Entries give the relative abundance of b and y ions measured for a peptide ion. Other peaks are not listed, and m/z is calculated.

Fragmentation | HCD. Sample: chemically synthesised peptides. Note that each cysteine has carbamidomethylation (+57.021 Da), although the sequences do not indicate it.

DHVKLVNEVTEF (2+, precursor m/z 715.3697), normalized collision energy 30
166.086(342) y1
253.093(999) b2
295.129(197) y2
352.162(618) b3
396.177(355) y3
403.730(39) b7++
468.251(749) b8++
480.257(158) b4
517.785(486) b9++
568.309(355) b10++
593.341(289) b5
632.830(250) b11++
692.409(434) b6
738.330(26) y6
806.452(158) b7
935.495(500) b8
1034.563(657) b9
1078.578(92) y9
1135.611(223) b10
1177.646(92) y10
1264.653(79) b11

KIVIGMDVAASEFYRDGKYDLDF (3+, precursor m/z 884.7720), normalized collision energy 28
166.086(196) y1
242.186(392) b2
281.113(178) y2
341.255(500) b3
394.197(54) y3
454.339(357) b4
464.270(54) b9++
511.360(71) b5
642.401(71) b6
672.288(36) y5
719.836(89) y11++
757.428(196) b7
827.873(71) y13++
856.496(143) b8
857.404(107) y7
863.391(143) y14++
898.456(89) b16++
898.910(196) y15++
927.533(54) b9
948.444(214) y16++
991.014(107) b18++
1005.958(178) y17++
1071.478(161) y18++
1099.989(999) y19++
1128.532(54) y9
1130.059(89) b20++
1156.531(803) y20++
1206.065(785) y21++
1262.607(196) y22++
1291.595(71) y10

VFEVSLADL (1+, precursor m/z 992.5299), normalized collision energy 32
132.102(30) y1
247.144(679) b2
318.166(50) y3
376.187(999) b3
431.250(20) y4
475.255(90) b4
518.282(40) y5
562.287(70) b5
675.371(20) b6
746.408(10) b7

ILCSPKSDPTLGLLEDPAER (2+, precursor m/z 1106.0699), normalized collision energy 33
175.119(70) y1
227.175(80) b2
387.206(30) b3
472.251(999) y4
587.278(60) y5
699.386(20) b6
786.418(20) b7
829.405(60) y7
869.455(160) y16++
901.445(320) b8
912.971(80) y17++
942.489(20) y8
992.986(100) y18++
999.511(130) y9
1049.528(60) y19++
1112.595(20) y10
1310.695(470) y12
1425.722(50) y13
1512.754(50) y14
1737.902(30) y16
1739.888(50) b16

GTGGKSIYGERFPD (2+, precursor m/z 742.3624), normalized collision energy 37
159.076(70) b2
216.098(20) b3
231.098(280) y2
273.119(70) b4
378.166(70) y3
401.214(80) b5
488.246(140) b6
534.267(170) y4
553.783(60) b11++
601.330(40) b7
606.306(40) y10++
634.817(10) y11++
663.310(100) y5
713.852(20) y13++
720.331(460) y6
883.394(869) y7
950.458(20) b10
996.479(400) y8
1083.510(999) y9
1106.559(20) b11
1211.605(50) y10
1268.627(40) y11
1325.648(90) y12

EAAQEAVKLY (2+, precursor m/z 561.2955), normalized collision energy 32
182.081(669) y1
201.087(659) b2
272.124(110) b3
295.165(350) y2
297.186(20) y5++
400.183(260) b4
423.260(999) y3
425.737(40) y7++
461.256(20) y8++
522.329(260) y4
529.225(80) b5
593.366(320) y5
600.262(130) b6
699.331(110) b7
722.408(420) y6
827.426(20) b8
850.467(90) y7
921.504(140) y8
940.510(70) b9
992.541(20) y9

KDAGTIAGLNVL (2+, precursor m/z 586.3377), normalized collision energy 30
132.102(160) y1
231.170(270) y2
244.129(60) b2
315.166(50) b3
329.182(50) b7++
345.213(60) y3
357.693(100) b8++
372.188(30) b4
414.235(120) b9++
471.256(120) b10++
473.235(80) b5
515.319(60) y5
520.790(270) b11++
586.320(340) b6
657.357(250) b7
714.378(500) b8
827.462(410) b9
941.505(999) b10
1040.573(110) b11

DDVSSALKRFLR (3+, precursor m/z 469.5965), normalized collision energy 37
175.119(130) y1
231.061(170) b2
288.203(10) y2
330.130(10) b3
360.237(20) y5++
416.779(20) y6++
435.271(30) y3
452.298(60) y7++
495.814(200) y8++
539.330(999) y9++
588.864(330) y10++
646.378(40) y11++

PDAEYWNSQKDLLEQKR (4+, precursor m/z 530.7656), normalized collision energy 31
175.119(283) y1
213.087(603) b2
216.140(113) y3++
280.661(57) y4++
284.124(283) b3
303.214(170) y2
337.203(132) y5++
393.745(339) y6++
413.167(584) b4
415.570(113) y10+++
431.272(452) y3
451.259(132) y7++
453.584(94) y11+++
515.306(320) y8++
515.611(132) y12+++
560.315(886) y4
569.965(283) y13+++
576.230(641) b5
579.336(132) y9++
612.979(113) y14+++
622.852(886) y10++
636.659(377) y15+++
667.786(547) b11++
673.399(339) y5
675.001(434) y16+++
679.873(999) y11++
724.328(113) b12++
762.309(151) b6
772.913(509) y12++
786.483(132) y6
854.444(434) y13++
901.510(189) y7
918.966(170) y14++
1029.605(75) y8

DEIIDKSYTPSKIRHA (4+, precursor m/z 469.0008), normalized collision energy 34
227.114(100) y2
245.077(999) b2
248.653(40) y4++
270.164(20) y7+++
312.701(70) y5++
356.217(70) y6++
358.161(110) b3
383.215(140) y3
387.212(10) y10+++
404.743(839) y7++
429.910(170) y11+++
455.267(260) y8++
468.253(310) y12+++
471.245(30) b4
496.299(280) y4
505.947(519) y13+++
536.799(90) y9++
543.642(310) y14+++
580.315(480) y10++
624.394(130) y5
644.362(300) y11++
701.875(579) y12++
711.426(170) y6
758.418(140) y13++
808.479(400) y7
909.526(70) y8
1072.590(40) y9
1159.622(40) y10

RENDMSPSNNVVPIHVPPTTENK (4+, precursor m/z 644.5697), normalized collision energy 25
147.113(30) y1
261.156(60) y2
367.150(130) b6++
393.703(170) y7++
459.193(40) b8++
511.767(70) y9++
515.221(300) b4
516.214(60) b9++
573.236(200) b10++
614.995(569) y17+++
616.835(480) y11++
622.770(170) b11++
644.006(40) y18+++
646.261(360) b5
666.370(689) y12++
689.346(40) y6
715.904(190) y13++
733.293(999) b6
772.374(40) b21+++
772.925(210) y14++
786.399(679) y7
829.947(140) y15++
873.463(130) y16++
885.468(70) y8
917.378(120) b8
921.989(200) y17++
965.505(40) y18++
1022.527(50) y9
1031.421(40) b9
1145.464(90) b10
1232.663(100) y11

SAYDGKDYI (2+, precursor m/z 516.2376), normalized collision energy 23
132.102(190) y1
159.076(519) b2
295.165(20) y2
322.140(100) b3
369.159(20) b7++
437.203(639) y7++
450.690(20) b8++
472.722(40) y8++
538.287(20) y4
595.309(260) y5
622.283(20) b6
710.336(539) y6
737.310(70) b7
873.399(999) y7
900.373(310) b8
944.436(30) y8